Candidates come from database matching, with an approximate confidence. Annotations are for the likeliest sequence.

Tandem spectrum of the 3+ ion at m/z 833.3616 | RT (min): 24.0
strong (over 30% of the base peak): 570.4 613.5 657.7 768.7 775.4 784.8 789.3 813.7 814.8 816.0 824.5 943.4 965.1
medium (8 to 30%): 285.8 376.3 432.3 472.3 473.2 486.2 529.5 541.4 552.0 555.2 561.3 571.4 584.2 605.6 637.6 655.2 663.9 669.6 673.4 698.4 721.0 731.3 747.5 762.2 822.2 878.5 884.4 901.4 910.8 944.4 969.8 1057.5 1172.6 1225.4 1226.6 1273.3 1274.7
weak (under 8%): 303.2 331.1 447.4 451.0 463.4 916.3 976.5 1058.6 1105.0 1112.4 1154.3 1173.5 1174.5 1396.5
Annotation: 303.2 (y3), 432.3 (y4), 472.3 (y9++), 529.5 (y10++), 561.3 (y5), 613.5 (b8++), 637.6 (y12++), 731.3 (y7), 884.4 (b13++ or b5-NH3), 901.4 (b5), 943.4 (y9), 944.4 (y9 M+1), 969.8 (b15++), 1057.5 (y10), 1058.6 (y10 M+1), 1112.4 (b7), 1172.6 (y11), 1173.5 (y11 M+1), 1225.4 (b8), 1226.6 (b8 M+1)
Call: (tmt)-QC(cam)SS(ph)EPNITDNPDGLEEGAR
Match confidence: 0.60
Next best: (tmt)-QC(cam)S(ph)SEPNITDNPDGLEEGAR - 0.40
These differ only in where the modification sits.
Protein match: Proline-rich protein 5-like (PRR5L, Q6MZQ0)
Position in protein: 335-354
Organism: Homo sapiens

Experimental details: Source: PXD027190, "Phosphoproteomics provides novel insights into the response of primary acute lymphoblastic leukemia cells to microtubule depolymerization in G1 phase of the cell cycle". The origin of the sample is Homo sapiens. RIPA lysis, FASP trypsin/LysC digestion, TMT10-plex labelling, TiO2 and Fe-NTA phosphopeptide enrichment, basic pH RP fractionation into 18 super-fractions, nanoLC C18, Orbitrap Fusion Lumos SPS-MS3. Cleavage enzyme: trypsin. MS instrument: Orbitrap Fusion Lumos. Fragments were measured at unit resolution, so match them within 0.5 m/z.